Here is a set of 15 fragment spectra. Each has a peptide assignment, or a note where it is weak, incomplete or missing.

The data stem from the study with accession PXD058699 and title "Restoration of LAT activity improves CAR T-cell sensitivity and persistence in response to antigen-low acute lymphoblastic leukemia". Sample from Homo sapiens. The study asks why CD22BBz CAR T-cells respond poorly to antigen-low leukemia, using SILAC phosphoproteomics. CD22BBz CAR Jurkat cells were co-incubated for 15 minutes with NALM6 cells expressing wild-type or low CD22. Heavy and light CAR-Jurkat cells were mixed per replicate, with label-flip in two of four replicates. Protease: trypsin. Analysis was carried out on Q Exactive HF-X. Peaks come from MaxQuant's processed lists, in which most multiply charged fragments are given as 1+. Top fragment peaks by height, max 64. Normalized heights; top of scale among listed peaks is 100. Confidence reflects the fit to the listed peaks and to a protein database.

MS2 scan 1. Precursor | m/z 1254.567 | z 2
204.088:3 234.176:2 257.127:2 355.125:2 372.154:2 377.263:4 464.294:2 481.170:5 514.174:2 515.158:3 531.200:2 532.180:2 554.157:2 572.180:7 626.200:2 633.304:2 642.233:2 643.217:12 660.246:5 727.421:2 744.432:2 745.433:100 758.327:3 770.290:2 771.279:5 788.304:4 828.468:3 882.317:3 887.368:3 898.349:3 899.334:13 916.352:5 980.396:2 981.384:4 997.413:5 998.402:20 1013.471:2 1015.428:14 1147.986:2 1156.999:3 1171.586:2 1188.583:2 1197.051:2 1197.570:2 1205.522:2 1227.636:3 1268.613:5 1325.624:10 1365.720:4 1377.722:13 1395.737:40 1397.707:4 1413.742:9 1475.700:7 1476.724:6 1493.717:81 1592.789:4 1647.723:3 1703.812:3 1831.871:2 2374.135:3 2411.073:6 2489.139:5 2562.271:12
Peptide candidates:
1. QENC[Carbamidomethyl]GAQQVPAGPGTST[Phospho]PPSSPVR[Label:13C(6)], 0.85
2. QENC[Carbamidomethyl]GAQQVPAGPGTS[Phospho]TPPSSPVR[Label:13C(6)], 0.10
Same sequence; the site is what is uncertain.
Backbone bonds with an ion: 12 of 23 | Source protein: tRNA-dihydrouridine(47) synthase [NAD(P)(+)]-like (DUS3L, Q96G46) | Measured neutral mass: 2507.119 Da | Residues the ladder does not order: Q1-N3, G5-A6, P10-A11, P13-T15, S16-T17, P18-S20, P22-R24
Annotated peaks for the leading candidate:
mz,ion
745.433,y7
1493.717,y15
1395.737,y15-H3PO4
998.402,b9-NH3
1015.428,b9
899.334,b8-NH3
643.217,b6-NH3
1325.624,y13
572.180,b5-NH3
1475.700,y15-H2O
997.413,b9-H2O
1268.613,y12
660.246,b6
916.352,b8
771.279,b7-NH3
1592.789,y16
377.263,y3
788.304,b7
515.158,b4-NH3
898.349,b8-H2O
828.468,y8-H3PO4
1703.812,y17-NH3
1227.636,y13-H3PO4
642.233,b6-H2O
770.290,b7-H2O
372.154,b3
727.421,y7-H2O
464.294,y4
1831.871,y18-NH3
257.127,int QQ
1013.471,y9
514.174,b4-H2O
355.125,b3-NH3
532.180,b4

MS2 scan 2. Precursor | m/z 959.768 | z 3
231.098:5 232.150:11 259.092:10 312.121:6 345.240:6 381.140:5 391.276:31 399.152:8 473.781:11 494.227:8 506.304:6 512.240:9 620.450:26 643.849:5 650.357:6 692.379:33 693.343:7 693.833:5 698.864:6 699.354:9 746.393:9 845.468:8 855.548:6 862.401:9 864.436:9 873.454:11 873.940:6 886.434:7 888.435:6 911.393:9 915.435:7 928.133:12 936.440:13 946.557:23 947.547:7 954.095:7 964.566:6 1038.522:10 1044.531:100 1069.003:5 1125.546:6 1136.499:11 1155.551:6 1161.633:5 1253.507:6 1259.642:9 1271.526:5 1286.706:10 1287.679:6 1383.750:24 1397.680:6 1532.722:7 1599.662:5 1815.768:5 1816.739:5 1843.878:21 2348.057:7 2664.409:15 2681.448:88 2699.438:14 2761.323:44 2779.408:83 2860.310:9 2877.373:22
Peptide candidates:
1. EEASLLSHS[Phospho]PGTSNQSQPC[Carbamidomethyl]S[Phospho]PK[Label:2H(4)]PIR[Label:13C(6)], 0.60
2. EEASLLS[Phospho]HSPGTSNQSQPC[Carbamidomethyl]S[Phospho]PK[Label:2H(4)]PIR[Label:13C(6)], 0.30
Same sequence; the site is what is uncertain.
Source protein: mRNA (2'-O-methyladenosine-N(6)-)-methyltransferase (PCIF1, Q9H4Z3) | Measured neutral mass: 2876.282 Da
Annotated peaks for the leading candidate:
mz,ion
1044.531,y8
391.276,y3
620.450,y5
946.557,y8-H3PO4
1843.878,y16
936.440,b9-H3PO4
473.781,y8-H3PO4++
873.454,y16-H3PO4++
259.092,b2
512.240,b5-H2O
399.152,b4-H2O
2348.057,y20
954.095,precursor-NH3+++
312.121,b3-H2O
345.240,y6-H3PO4++
1155.551,y9-NH3
1125.546,y20-H3PO4++
1161.633,y10-H3PO4
1069.003,y19-H3PO4++
1271.526,b12-H2O
1815.768,b17-H2O
1816.739,b17-NH3
231.098,a2

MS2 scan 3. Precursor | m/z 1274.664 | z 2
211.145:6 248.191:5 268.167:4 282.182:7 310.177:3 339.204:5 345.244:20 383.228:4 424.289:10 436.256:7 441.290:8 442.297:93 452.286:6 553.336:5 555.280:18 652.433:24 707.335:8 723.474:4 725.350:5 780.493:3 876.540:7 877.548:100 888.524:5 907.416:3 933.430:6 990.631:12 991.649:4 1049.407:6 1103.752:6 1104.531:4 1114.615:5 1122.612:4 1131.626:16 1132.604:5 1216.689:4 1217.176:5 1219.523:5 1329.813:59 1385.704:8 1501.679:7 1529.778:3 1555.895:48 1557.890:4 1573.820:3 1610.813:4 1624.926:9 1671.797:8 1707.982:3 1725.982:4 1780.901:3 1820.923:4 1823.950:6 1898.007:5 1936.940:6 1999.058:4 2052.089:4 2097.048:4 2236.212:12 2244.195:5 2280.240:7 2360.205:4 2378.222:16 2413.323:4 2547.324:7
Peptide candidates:
1. GIPLATGDTS[Phospho]PEPELLPGAPLPPPK[Label:2H(4)], 0.95
Backbone bonds with an ion: 15 of 24 | Source protein: Eukaryotic translation initiation factor 3 subunit G (EIF3G, O75821) | Measured neutral mass: 2547.313 Da | Residues the ladder does not order: G1-I2, L4-A5, G7-D8, T9-S10, P11-E12, P13-L15, P20-L21, P24-K25
Annotated peaks:
mz,ion
877.548,y9
442.297,y4
1329.813,y13
1555.895,y15
652.433,y6
345.244,y3
555.280,int PLATGD
2378.222,y23
990.631,y10
424.289,y4-H2O
1624.926,y16-H3PO4
1671.797,b16
436.256,int PGAPL
2280.240,y23-H3PO4
282.182,int PLA
452.286,b5
211.145,int IP
1823.950,y17
248.191,y2
339.204,int LPGA
553.336,b6
1219.523,b12
1898.007,y19-H3PO4
2360.205,y23-H2O
268.167,b3
383.228,int PLAT
2097.048,y20
723.474,y7
1999.058,y20-H3PO4
1725.982,y17-H3PO4
1573.820,b16-H3PO4
780.493,y8

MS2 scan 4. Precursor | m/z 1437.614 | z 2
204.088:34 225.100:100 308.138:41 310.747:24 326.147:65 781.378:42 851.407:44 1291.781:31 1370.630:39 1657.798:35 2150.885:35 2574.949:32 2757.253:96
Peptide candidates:
1. SHTVTTTASSFAENFSTSS[Phospho]SSFAYDR[Label:13C(6)], 0.10
2. SHTVTTTASSFAENFS[Phospho]TSSSSFAYDR[Label:13C(6)], 0.05
3. SHTVTTTASS[Phospho]FAENFSTSSSSFAYDR[Label:13C(6)], 0.05
4. SHTVTTTAS[Phospho]SFAENFSTSSSSFAYDR[Label:13C(6)], 0.05
Same sequence; the site is what is uncertain.
Measured neutral mass: 2873.213 Da
Annotated peaks for the leading candidate:
mz,ion
225.100,b2
326.147,b3
851.407,y7
781.378,b8-H2O
308.138,b3-H2O

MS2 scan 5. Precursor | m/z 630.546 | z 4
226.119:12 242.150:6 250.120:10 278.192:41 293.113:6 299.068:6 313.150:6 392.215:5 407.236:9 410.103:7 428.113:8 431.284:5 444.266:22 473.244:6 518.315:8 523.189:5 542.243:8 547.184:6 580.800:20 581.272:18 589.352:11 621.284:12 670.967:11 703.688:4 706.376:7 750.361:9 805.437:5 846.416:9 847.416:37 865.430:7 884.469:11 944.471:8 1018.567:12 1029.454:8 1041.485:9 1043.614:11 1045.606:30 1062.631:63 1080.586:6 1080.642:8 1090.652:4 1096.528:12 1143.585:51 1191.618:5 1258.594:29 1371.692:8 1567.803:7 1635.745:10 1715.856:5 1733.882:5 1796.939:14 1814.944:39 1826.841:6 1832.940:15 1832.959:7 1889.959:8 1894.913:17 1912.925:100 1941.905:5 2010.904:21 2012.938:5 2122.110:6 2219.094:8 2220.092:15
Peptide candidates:
1. SPQPVPSPR[Label:13C(6)]PQSQPPHSS[Phospho]PS[Phospho]PR[Label:13C(6)], 0.35
2. SPQPVPS[Phospho]PR[Label:13C(6)]PQSQPPHSSPS[Phospho]PR[Label:13C(6)], 0.10
3. SPQPVPSPR[Label:13C(6)]PQSQPPHS[Phospho]SPS[Phospho]PR[Label:13C(6)], 0.05
4. SPQPVPSPR[Label:13C(6)]PQS[Phospho]QPPHSSPS[Phospho]PR[Label:13C(6)], 0.05
Same sequence; the site is what is uncertain.
Measured neutral mass: 2518.155 Da
Annotated peaks for the leading candidate:
mz,ion
1912.925,y17-H3PO4
278.192,y2
444.266,y4-H3PO4
2010.904,y17
670.967,y17+++
1029.454,y9-H3PO4
542.243,y4
313.150,b3
1826.841,y15

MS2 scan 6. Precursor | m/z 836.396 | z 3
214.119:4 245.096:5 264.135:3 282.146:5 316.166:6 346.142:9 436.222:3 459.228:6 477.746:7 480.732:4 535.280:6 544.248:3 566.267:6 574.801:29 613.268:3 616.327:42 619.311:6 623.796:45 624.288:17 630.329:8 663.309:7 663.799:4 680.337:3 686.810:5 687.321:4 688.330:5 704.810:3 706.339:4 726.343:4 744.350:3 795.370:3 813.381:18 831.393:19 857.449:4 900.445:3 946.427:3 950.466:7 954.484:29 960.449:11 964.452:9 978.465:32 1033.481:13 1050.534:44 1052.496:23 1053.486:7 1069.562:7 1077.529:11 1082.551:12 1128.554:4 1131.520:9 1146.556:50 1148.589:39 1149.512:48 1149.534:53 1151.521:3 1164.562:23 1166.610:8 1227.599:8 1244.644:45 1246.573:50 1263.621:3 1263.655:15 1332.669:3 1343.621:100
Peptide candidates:
1. IPM[Oxidation]TPTSSFVSPPPPTAS[Phospho]PHSNR[Label:13C(6)], 0.75
2. IPM[Oxidation]TPTSSFVSPPPPT[Phospho]ASPHSNR[Label:13C(6)], 0.20
Same sequence; the site is what is uncertain.
Source protein: Interferon regulatory factor 2-binding protein 2 (IRF2BP2, Q7Z5L9) | Measured neutral mass: 2506.166 Da
Annotated peaks for the leading candidate:
mz,ion
1343.621,y12
1246.573,y11
1146.556,b11-H2O
1149.512,y10
616.327,y5
1148.589,y11-H3PO4
978.465,b9
954.484,y9-H3PO4
574.801,y11-H3PO4++
1164.562,b11
831.393,b8
813.381,b8-H2O
1077.529,b10
960.449,b9-H2O
346.142,int PM[Oxidation]T
477.746,y9-H3PO4++
950.466,a9
663.309,y12-H2O++
619.311,int PTSSFV
459.228,b4
245.096,int PM[Oxidation]
282.146,int SPP
726.343,b7-H2O
663.799,y12-NH3++
1332.669,y13-H3PO4
264.135,int SPP-H2O
544.248,int PM[Oxidation]TPT

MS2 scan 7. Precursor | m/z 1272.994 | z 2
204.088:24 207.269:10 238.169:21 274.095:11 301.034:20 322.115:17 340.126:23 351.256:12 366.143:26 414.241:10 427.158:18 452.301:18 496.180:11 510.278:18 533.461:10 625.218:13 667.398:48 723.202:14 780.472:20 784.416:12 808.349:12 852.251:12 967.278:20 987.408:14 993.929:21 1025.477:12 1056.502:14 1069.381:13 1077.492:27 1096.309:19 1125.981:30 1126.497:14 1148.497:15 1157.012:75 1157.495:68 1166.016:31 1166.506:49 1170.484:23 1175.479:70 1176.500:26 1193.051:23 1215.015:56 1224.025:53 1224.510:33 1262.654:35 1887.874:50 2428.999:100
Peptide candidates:
1. DSHSS[Phospho]EEDEASS[Phospho]QTDLSQTISK[Label:2H(4)], 0.35
2. DSHSS[Phospho]EEDEASSQT[Phospho]DLSQTISK[Label:2H(4)], 0.30
3. DSHSS[Phospho]EEDEAS[Phospho]SQTDLSQTISK[Label:2H(4)], 0.30
Same sequence; the site is what is uncertain.
Source protein: Torsin-1A-interacting protein 1 (TOR1AIP1, Q5JTV8) | Measured neutral mass: 2543.973 Da
Annotated peaks for the leading candidate:
mz,ion
1224.025,precursor-H3PO4++
1166.506,y21-H3PO4++
667.398,y6
340.126,b3
238.169,y2
780.472,y7
967.278,b8
1096.309,b9
427.158,b4
452.301,y4
322.115,b3-H2O
723.202,b6
1069.381,b10-H3PO4
625.218,b6-H3PO4
852.251,b7
351.256,y3
496.180,b5-H3PO4

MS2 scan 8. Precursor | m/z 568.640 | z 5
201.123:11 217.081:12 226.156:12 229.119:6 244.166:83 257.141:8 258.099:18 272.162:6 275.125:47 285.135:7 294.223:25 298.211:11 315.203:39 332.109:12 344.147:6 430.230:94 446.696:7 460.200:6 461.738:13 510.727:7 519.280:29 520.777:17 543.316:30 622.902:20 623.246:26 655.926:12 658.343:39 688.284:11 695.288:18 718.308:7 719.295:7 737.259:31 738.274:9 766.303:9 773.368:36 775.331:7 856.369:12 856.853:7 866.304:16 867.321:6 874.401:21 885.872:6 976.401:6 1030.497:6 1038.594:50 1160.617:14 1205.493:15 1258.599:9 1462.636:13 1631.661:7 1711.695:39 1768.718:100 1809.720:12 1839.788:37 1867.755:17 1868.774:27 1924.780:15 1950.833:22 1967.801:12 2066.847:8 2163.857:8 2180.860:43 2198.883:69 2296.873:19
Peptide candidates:
1. HHY[Phospho]DSDEKSETREN[Deamidated]GVTDDLDAPK, 0.45
2. HHYDS[Phospho]DEKSETRENGVTDDLDAPK selected as M+1, 0.25
3. HHYDSDEKS[Phospho]ETRENGVTDDLDAPK selected as M+1, 0.15
Source protein: ATP-dependent RNA helicase DDX50 (DDX50, Q9BQ39) | Measured neutral mass: 2838.164 Da
Annotated peaks for the leading candidate:
mz,ion
430.230,y4
244.166,y2
275.125,b2
658.343,y6
315.203,y3
773.368,y7
543.316,y5
622.902,b15+++
2296.873,b19
1205.493,b20++
655.926,b16+++
226.156,y2-H2O
332.109,int SDE
766.303,b19+++
2163.857,b18-H2O
272.162,y5++
344.147,int DDL
1030.497,y10

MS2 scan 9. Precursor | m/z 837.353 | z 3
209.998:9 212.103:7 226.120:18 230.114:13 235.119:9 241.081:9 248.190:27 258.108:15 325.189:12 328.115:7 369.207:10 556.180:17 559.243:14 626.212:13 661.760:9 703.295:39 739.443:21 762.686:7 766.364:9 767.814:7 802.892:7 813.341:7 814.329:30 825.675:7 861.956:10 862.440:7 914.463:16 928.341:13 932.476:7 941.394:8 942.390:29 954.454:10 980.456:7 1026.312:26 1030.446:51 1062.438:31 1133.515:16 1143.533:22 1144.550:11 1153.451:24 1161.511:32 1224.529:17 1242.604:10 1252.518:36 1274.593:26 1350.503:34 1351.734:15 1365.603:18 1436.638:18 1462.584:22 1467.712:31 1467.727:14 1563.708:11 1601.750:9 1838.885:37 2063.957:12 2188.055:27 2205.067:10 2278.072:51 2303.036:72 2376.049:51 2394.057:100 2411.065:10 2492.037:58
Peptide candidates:
1. QESC[Carbamidomethyl]S[Phospho]PHHPQVLAQQGSGSS[Phospho]PK[Label:2H(4)], 0.85
2. QESC[Carbamidomethyl]S[Phospho]PHHPQVLAQQGSGS[Phospho]SPK[Label:2H(4)], 0.10
Same sequence; the site is what is uncertain.
Backbone bonds with an ion: 10 of 21 | Source protein: Zinc finger protein 687 (ZNF687, Q8N1G0) | Measured neutral mass: 2509.037 Da | Residues the ladder does not order: Q1-E2, S3-S5, P6-H7, P9-Q10, A13-Q15, G16-S17, G18-S20, P21-K22
Annotated peaks for the leading candidate:
mz,ion
1030.446,y10
703.295,y7
1838.885,y17
1350.503,b11-NH3
1467.712,y14
814.329,y8-NH3
942.390,y9-NH3
248.190,y2
1026.312,b8-NH3
1143.533,y11
1462.584,b12-H2O
258.108,b2
559.243,y5
230.114,a2
626.212,b10-NH3++
325.189,int PQV
954.454,y18-H3PO4++
1242.604,y12
241.081,b2-NH3
941.394,y9-H2O
932.476,y10-H3PO4
813.341,y8-H2O
767.814,b13-NH3++
328.115,b3-NH3
802.892,y15++

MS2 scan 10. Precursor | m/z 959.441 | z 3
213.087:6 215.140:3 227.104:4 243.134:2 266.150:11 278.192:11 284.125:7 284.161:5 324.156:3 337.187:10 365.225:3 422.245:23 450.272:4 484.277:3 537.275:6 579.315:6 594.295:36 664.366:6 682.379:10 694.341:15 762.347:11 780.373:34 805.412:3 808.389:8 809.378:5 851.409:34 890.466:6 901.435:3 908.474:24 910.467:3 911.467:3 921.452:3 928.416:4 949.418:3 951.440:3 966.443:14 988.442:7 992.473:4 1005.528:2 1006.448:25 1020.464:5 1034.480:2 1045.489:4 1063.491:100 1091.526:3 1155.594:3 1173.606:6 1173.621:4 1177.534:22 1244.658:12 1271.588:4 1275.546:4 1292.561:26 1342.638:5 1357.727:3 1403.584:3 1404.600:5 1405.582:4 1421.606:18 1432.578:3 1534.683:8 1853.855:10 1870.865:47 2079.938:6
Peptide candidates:
1. ITSIS[Phospho]PTPEPPAALEDNPDAWGDGSPR[Label:13C(6)], 0.65
2. ITS[Phospho]ISPTPEPPAALEDNPDAWGDGSPR[Label:13C(6)], 0.20
3. ITSISPT[Phospho]PEPPAALEDNPDAWGDGSPR[Label:13C(6)], 0.10
Same sequence; the site is what is uncertain.
Source protein: Nuclear factor of activated T-cells, cytoplasmic 4 (NFATC4, Q14934) | Measured neutral mass: 2875.301 Da
Annotated peaks for the leading candidate:
mz,ion
1063.491,y10
1870.865,y18
594.295,y6
851.409,y8
780.373,y7
1292.561,y12
1006.448,b9
908.474,b9-H3PO4
422.245,y4
1177.534,y11
1421.606,y13
966.443,y9
1244.658,b13-H3PO4
266.150,int PPA
278.192,y2
762.347,b7-H2O
1853.855,y18-NH3
337.187,int PPAA
682.379,b7-H3PO4
1534.683,y14
988.442,b9-H2O
284.125,int PDA
579.315,int PPAALE
213.087,int PD
2079.938,b20-NH3
537.275,y5
1342.638,b13
284.161,b3-H2O
1173.621,b12-H3PO4
1275.546,y12-NH3
450.272,int PPAAL
1271.588,b12
227.104,int PE
1045.489,y10-H2O
1357.727,b14-H3PO4
484.277,b5-H3PO4
215.140,b2
365.225,y3
324.156,int PEP
949.418,y9-NH3
1403.584,y13-H2O
243.134,int LE
1005.528,b10-H3PO4

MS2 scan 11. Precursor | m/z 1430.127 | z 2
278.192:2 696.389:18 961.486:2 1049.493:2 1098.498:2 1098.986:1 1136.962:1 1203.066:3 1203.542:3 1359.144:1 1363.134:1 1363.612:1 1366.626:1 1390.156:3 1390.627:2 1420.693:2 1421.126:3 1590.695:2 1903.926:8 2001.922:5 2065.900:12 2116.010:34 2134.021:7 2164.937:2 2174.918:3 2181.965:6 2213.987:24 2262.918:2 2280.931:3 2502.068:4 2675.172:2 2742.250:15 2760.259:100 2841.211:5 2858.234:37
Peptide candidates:
1. LQDSSDPDTGSEEEGSSR[Label:13C(6)]LS[Phospho]PPHSPR[Label:13C(6)], 0.45
Measured neutral mass: 2858.239 Da
Annotated peaks:
mz,ion
2116.010,y20-H3PO4
2213.987,y20
696.389,y6
2065.900,b20-H3PO4
1903.926,y18-H3PO4
2001.922,y18
1421.126,precursor-H2O++
1203.066,y23-H3PO4++
1098.498,y20-H2O++
278.192,y2
1098.986,y20-NH3++

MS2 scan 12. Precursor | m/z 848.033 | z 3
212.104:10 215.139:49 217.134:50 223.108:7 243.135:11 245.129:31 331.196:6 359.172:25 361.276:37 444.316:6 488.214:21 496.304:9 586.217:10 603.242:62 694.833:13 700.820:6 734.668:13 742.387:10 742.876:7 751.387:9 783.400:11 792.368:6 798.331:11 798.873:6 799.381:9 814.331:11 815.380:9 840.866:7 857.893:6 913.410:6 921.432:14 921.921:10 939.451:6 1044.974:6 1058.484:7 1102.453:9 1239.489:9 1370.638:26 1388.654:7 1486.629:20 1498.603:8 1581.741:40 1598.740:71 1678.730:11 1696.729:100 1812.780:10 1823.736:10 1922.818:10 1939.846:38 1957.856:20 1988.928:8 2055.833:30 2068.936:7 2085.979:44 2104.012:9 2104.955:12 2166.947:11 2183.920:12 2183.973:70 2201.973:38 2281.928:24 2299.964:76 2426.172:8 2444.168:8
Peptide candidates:
1. EIPFNEDPNPNTHS[Phospho]SGPST[Phospho]PLK[Label:2H(4)], 0.35
2. EIPFNEDPNPNTHSS[Phospho]GPST[Phospho]PLK[Label:2H(4)], 0.35
3. EIPFNEDPNPNTHS[Phospho]SGPS[Phospho]TPLK[Label:2H(4)], 0.05
Same sequence; the site is what is uncertain.
Measured neutral mass: 2541.077 Da
Annotated peaks for the leading candidate:
mz,ion
2299.964,y20
603.242,int PFNED
215.139,a2
2201.973,y20-H3PO4
361.276,y3
2055.833,y18
359.172,int PFN
2281.928,y20-H2O
488.214,int PFNE
1486.629,y13
1957.856,y18-H3PO4
694.833,y13-H3PO4++
2104.955,y19-H3PO4
783.400,y7
243.135,b2
1812.780,y16
815.380,precursor-H3PO4+++
1388.654,y13-H3PO4
840.866,y15-NH3++
444.316,y4-H3PO4
939.451,y9-H3PO4
857.893,y16-H3PO4++

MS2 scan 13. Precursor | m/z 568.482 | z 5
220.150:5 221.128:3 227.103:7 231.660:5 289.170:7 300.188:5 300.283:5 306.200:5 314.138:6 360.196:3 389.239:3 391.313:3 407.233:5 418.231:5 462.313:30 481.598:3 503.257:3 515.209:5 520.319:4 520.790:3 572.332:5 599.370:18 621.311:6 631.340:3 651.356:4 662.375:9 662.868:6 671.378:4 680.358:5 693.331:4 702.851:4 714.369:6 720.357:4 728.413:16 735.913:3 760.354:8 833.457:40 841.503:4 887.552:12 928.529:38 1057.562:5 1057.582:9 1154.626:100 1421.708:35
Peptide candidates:
1. R[Label:13C(6)]GS[Phospho]QPSTPR[Label:13C(6)]LS[Phospho]PTFPESIEHPLAR[Label:13C(6)], 0.65
2. R[Label:13C(6)]GS[Phospho]QPST[Phospho]PR[Label:13C(6)]LSPTFPESIEHPLAR[Label:13C(6)], 0.20
3. R[Label:13C(6)]GS[Phospho]QPS[Phospho]TPR[Label:13C(6)]LSPTFPESIEHPLAR[Label:13C(6)], 0.10
Same sequence; the site is what is uncertain.
Source protein: RNA-binding E3 ubiquitin-protein ligase MEX3C (MEX3C, Q5U5Q3) | Measured neutral mass: 2837.374 Da
Annotated peaks for the leading candidate:
mz,ion
1154.626,y10
928.529,y8
462.313,y4
599.370,y5
728.413,y6
1057.582,y9
760.354,b13-H2O++
227.103,int PE
289.170,b3-H3PO4
621.311,b11-H3PO4++
680.358,y17+++
220.150,b2
231.660,y4++
300.188,y5++
515.209,b4
841.503,y7
651.356,y11++
720.357,b13-H3PO4++

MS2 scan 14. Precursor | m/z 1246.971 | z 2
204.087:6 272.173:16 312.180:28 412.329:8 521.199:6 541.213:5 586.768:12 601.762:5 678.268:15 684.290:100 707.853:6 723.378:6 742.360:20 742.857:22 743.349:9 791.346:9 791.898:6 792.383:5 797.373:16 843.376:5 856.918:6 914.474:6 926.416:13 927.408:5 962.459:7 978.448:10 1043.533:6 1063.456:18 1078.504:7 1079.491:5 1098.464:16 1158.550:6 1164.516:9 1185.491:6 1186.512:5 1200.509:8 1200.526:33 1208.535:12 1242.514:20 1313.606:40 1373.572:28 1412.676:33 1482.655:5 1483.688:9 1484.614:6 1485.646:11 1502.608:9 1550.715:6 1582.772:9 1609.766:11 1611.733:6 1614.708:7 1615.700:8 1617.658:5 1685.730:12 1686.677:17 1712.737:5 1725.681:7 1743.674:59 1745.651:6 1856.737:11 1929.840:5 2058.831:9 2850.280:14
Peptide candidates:
1. SNSSYLGS[Phospho]DEMGSGDELPC[Carbamidomethyl]DMR[Label:13C(6)], 0.98
Backbone bonds with an ion: 9 of 21 | Source protein: Phosphatidylinositol 3,4,5-trisphosphate-dependent Rac exchanger 1 protein (PREX1, Q8TCU6) | Measured neutral mass: 2491.927 Da | Residues the ladder does not order: S1-D9, G14-D15, P18-D20, M21-R22
Annotated peaks:
mz,ion
684.290,y5
1743.674,y16-H3PO4
312.180,y2
1373.572,y12
1242.514,y11
797.373,y6
1098.464,y9
678.268,y12-H2O++
926.416,y7
1856.737,y17-H3PO4
1502.608,y13
1185.491,y10
521.199,b5-H2O

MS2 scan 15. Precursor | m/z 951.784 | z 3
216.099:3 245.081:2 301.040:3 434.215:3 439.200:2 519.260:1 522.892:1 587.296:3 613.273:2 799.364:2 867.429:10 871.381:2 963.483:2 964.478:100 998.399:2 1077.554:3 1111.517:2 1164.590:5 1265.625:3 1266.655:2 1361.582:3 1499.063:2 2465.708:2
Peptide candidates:
1. LSYPPHSVS[Phospho]PTDINTSLPPMSSFHR[Label:13C(6)], 0.45
2. LSYPPHS[Phospho]VSPTDINTSLPPMSSFHR[Label:13C(6)], 0.15
3. LS[Phospho]YPPHSVSPTDINTSLPPMSSFHR[Label:13C(6)], 0.15
4. LSY[Phospho]PPHSVSPTDINTSLPPMSSFHR[Label:13C(6)], 0.10
Same sequence; the site is what is uncertain.
Source protein: Transcription factor 12 (TCF12, Q99081) | Measured neutral mass: 2852.330 Da
Annotated peaks for the leading candidate:
mz,ion
964.478,y8
867.429,y7
1164.590,y10
434.215,y7++
1077.554,y9
1361.582,b12
1265.625,y11
216.099,int NT